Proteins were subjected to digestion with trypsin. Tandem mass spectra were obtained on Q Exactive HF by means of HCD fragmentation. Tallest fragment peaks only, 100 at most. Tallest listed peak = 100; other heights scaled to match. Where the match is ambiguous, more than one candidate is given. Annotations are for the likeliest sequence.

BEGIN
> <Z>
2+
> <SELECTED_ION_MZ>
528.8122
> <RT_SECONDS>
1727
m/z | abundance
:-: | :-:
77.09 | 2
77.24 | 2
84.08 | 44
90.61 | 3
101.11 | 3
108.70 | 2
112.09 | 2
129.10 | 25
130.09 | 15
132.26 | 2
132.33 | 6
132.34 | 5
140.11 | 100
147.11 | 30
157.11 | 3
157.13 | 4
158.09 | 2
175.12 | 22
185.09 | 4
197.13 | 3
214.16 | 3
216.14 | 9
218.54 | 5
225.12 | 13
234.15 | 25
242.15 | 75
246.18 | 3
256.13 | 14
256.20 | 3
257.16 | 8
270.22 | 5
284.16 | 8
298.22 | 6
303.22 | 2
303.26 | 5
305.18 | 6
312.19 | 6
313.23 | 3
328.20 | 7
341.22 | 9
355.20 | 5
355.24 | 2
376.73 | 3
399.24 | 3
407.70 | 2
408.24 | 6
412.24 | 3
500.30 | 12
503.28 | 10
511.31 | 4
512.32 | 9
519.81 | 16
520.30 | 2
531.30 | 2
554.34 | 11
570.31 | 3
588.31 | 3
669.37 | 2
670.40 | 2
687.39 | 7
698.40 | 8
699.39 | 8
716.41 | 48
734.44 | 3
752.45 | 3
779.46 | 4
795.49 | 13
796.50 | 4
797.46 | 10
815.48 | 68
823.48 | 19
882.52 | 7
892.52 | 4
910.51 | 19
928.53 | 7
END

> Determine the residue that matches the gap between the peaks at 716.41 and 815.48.
The residue mass of valine (V) is 99.07, which matches the gap of 99.07.

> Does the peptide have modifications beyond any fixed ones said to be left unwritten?
Yes, list propionylation on K2.

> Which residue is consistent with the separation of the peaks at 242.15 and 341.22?
The gap is 99.07, which matches valine (V), residue mass 99.07.

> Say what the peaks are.
147.11 y1
234.15 y2
305.18 y3
503.28 y5
716.41 y7
815.48 y8
408.24 y8 2+
500.30 y9 2+
242.15 b2
341.22 b3
554.34 b5
752.45 b7
376.73 b7 2+
823.48 b8
412.24 b8 2+
910.51 b9
129.10 y1-H2O
130.09 y1-NH3
216.14 y2-H2O
698.40 y7-H2O
699.39 y7-NH3
797.46 y8-H2O
399.24 y8-H2O 2+
225.12 b2-NH3
734.44 b7-H2O
214.16 a2
313.23 a3
795.49 a8
882.52 a9
519.81 parent-H2O 2+
520.30 parent-NH3 2+
84.08 imm(K-NH3)
101.11 imm(K)
112.09 imm(R-NH3)

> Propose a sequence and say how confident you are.
1. GK(+56.03)VGRPTASK, very likely, 90%

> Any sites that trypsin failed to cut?
Missed cleavages: none.

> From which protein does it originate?
Nuclear ubiquitous casein and cyclin-dependent kinase substrate 1 (NUCKS1, Q9H1E3), residues 187 to 196.

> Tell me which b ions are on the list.
b2, b3, b5, b7, b8 and b9.